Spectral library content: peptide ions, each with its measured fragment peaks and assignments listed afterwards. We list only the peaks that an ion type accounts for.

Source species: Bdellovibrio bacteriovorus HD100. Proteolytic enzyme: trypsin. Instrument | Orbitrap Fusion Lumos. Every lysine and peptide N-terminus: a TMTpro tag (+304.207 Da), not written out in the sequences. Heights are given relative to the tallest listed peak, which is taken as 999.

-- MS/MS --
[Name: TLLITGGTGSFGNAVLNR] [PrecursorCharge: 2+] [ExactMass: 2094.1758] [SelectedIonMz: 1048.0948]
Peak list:
272.135/108 y(2)-NH3
402.244/112 y(3)
406.261/519 b(1)
519.346/646 b(2)
632.429/999 b(3)
717.520/89 a(4)
743.410/107 y(7)
745.506/433 b(4)
846.560/103 b(5)
890.479/97 y(8)
1192.615/125 y(12)
1249.623/306 y(13)
1250.626/328 y(13) 13C
1350.665/435 y(14)
1463.758/189 y(15)
1577.851/339 b(14)-NH3
Certainty: confident, 99%

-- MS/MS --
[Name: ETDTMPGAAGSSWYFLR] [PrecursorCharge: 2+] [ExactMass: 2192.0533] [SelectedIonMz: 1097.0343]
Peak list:
305.213/82 whole tag
406.261/107 a(1)
434.256/515 b(1)
535.301/97 b(2)
650.331/599 b(3)
733.365/91 b(4)-H2O
751.378/472 b(4)
854.421/165 y(6)-NH3
864.405/88 b(5)-H2O
882.417/575 b(5)
1015.497/66 y(8)
1079.527/75 a(8)
1086.530/131 y(9)
1088.525/231 prec-NH3++
1107.523/102 b(8)
1157.574/64 y(10)
1158.570/85 y(10) 13C
1294.622/82 y(12)-NH3
1311.644/641 y(12)
1312.647/999 y(12) 13C
1442.678/113 y(13)
1443.687/194 y(13) 13C
1543.733/286 y(14)
1759.795/126 y(16)
1760.804/263 y(16) 13C
Certainty: confident, 99%

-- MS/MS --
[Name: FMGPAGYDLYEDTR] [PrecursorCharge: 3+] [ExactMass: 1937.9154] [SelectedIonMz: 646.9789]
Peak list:
136.075/243 immonium Y
175.118/49 y(1)
193.096/69 GY-CO internal
221.091/27 GY internal
226.118/27 GPA internal
276.166/463 y(2)
279.097/37 YD internal
305.214/38 whole tag
336.118/65 GYD internal
391.193/60 y(3)
424.288/80 a(1)
452.282/287 b(1)
504.208/24 PAGYD internal
520.234/105 y(4)
555.328/27 a(2)
583.322/184 b(2)
640.344/999 b(3)
683.298/273 y(5)
780.438/60 a(5)
796.381/208 y(6)
808.432/133 b(5)
865.454/200 b(6)
911.408/236 y(7)
1074.472/55 y(8)
1131.492/113 y(9)
1143.545/65 b(8)
1202.529/62 y(10)
Certainty: confident, 99%

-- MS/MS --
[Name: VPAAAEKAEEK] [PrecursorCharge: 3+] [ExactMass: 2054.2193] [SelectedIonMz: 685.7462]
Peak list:
305.213/210 whole tag
376.288/324 a(1)
404.282/999 b(1)
451.319/153 y(1)
572.371/54 b(3)
580.362/83 y(2)
606.875/79 y(5)++
638.398/68 b(7)++
643.410/56 b(4)
706.913/73 y(7)++
709.406/70 y(3)
738.438/76 b(9)++
742.434/65 y(8)++
780.441/171 y(4)
826.477/957 y(10)++
843.488/56 b(6)
1651.946/74 y(10)
Certainty: confident, 99%

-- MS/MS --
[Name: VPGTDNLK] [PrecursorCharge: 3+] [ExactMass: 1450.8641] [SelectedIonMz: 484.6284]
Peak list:
256.128/33 PGT internal
305.214/342 whole tag
371.155/89 PGTD internal
376.287/198 a(1)
404.282/999 b(1)
451.319/737 y(1)
558.356/149 b(3)
564.403/96 y(2)
659.406/44 b(4)
661.421/72 y(3)-NH3
678.446/52 y(3)
774.430/99 b(5)
776.442/37 y(4)-NH3
888.477/68 b(6)
Certainty: confident, 99%